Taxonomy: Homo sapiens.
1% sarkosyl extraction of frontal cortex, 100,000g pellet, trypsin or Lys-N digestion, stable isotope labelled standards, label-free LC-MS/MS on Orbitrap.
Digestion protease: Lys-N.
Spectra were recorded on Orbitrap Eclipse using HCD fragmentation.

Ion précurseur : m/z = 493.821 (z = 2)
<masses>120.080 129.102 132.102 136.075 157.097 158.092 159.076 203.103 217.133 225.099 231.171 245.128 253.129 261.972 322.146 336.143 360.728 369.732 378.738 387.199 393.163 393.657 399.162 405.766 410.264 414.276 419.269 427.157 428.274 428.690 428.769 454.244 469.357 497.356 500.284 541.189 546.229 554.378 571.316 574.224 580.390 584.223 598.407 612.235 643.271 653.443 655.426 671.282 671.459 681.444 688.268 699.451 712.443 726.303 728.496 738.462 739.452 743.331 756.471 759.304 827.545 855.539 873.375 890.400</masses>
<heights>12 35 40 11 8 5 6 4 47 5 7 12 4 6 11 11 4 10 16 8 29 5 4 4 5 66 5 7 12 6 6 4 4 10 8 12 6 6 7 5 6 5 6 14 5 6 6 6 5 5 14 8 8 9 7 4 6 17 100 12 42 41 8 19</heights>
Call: KRLVTTGVL
Certainty: 99%
Formula: C44H83N13O12; Share of listed intensity explained: 39%; From protein: Histone H1.0 (H1-0, P07305); Protein positions: 73-81; Taxon: Homo sapiens; Neutral mass: 985.627 Da; Order not fixed by the main ion series: K1-V4
Marked peaks: y1 at 132.10, y2 at 231.17, b7-H2O²⁺ at 369.73, b7²⁺ at 378.74, b8-H2O²⁺ at 419.27, b8²⁺ at 428.27, a4 at 469.36, b4 at 497.36, b5-H2O at 580.39, b5 at 598.41, a6 at 671.46, b6-H2O at 681.44, b6 at 699.45, b7-H2O at 738.46, b7-NH3 at 739.45, b7 at 756.47, a8 at 827.55, b8 at 855.54